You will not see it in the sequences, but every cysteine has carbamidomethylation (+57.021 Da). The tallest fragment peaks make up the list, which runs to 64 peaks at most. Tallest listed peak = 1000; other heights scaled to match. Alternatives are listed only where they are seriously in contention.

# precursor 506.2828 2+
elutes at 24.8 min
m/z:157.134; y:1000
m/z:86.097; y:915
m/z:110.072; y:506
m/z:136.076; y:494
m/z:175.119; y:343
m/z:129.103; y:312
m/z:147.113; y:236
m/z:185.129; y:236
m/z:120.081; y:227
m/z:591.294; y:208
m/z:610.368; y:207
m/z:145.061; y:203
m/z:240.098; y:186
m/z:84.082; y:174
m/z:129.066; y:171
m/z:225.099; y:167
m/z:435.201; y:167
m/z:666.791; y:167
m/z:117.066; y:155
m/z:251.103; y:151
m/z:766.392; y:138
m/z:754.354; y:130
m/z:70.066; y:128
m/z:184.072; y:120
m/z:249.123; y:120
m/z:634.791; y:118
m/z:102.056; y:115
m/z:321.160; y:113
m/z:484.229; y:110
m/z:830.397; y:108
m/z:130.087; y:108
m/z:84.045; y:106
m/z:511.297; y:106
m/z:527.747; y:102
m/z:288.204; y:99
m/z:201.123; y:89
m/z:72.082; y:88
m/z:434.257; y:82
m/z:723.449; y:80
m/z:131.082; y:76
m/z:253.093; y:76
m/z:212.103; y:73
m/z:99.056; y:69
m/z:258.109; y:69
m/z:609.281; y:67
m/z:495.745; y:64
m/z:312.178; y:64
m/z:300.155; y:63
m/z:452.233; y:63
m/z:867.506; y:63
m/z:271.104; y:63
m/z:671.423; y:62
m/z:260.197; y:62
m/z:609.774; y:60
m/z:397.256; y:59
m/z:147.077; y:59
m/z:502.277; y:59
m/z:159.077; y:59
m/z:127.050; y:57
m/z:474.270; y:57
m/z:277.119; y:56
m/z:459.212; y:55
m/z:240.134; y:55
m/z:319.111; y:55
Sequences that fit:
1. GSGSLVNHIK, almost certain
Formula: C43H74N14O14
Monoisotopic mass: 1010.5509 Da
Precursor mass error: +0.2 ppm
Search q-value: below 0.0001
From protein: Delta-1-pyrroline-5-carboxylate synthase (P5CS, D7G5M6)
Location: 426-435
Organism: Ectocarpus siliculosus
Measured neutral mass: 1010.551 Da
What each peak is:
72.082,imm(V)
84.082,imm(K-NH3)
86.097,imm(L/I)
110.072,imm(H)
117.066,a2
127.050,b2-H2O
129.103,y1-H2O
130.087,y1-NH3
145.061,b2
147.113,y1
184.072,b3-H2O
260.197,y2
271.104,b4-H2O
397.256,y3
434.257,y8++
511.297,y4
610.368,y5
723.449,y6
867.506,y8

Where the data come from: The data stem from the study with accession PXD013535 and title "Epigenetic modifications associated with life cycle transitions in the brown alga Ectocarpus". The sample was sourced from Ectocarpus siliculosus. Sample conditions: strain: Ec32; material: histones from isolated nuclei; extract: acid-extracted histones, SDS-PAGE gel band, protease digest. Protein cleavage by trypsin. Instrument: Q Exactive HF-X; fragmentation: HCD.